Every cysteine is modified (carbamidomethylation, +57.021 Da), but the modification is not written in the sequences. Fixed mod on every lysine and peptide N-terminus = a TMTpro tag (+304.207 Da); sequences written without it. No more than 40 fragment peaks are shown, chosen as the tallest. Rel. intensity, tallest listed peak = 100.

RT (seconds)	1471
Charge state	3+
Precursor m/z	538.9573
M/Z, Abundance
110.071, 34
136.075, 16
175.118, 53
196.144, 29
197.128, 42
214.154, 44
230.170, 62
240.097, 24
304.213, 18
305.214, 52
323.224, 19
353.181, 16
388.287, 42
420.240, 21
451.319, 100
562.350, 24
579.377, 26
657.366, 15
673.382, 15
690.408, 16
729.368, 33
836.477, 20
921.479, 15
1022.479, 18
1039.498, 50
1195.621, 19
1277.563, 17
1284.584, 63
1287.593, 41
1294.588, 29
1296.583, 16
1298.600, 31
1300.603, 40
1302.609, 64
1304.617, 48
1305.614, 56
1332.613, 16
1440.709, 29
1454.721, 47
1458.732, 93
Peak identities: 175.12 -> y1+ +R | 304.21 -> y2++ +K | 1195.62 -> y7+ | 420.24 -> b1+ +N[+0.9840] | 305.21 -> whole tag
Proposed peptide: N[+0.9840]ENESEKR - 30%; else something unlisted - 70%
Measured neutral mass: 1613.850 Da

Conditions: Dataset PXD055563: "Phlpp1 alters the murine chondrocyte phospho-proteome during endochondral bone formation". The sample is from Mus musculus. Experimental condition: material: chondrocytes; extract: total protein (unenriched); fraction: 11. Proteins were cut into peptides with trypsin. The instrument was Orbitrap Fusion Lumos.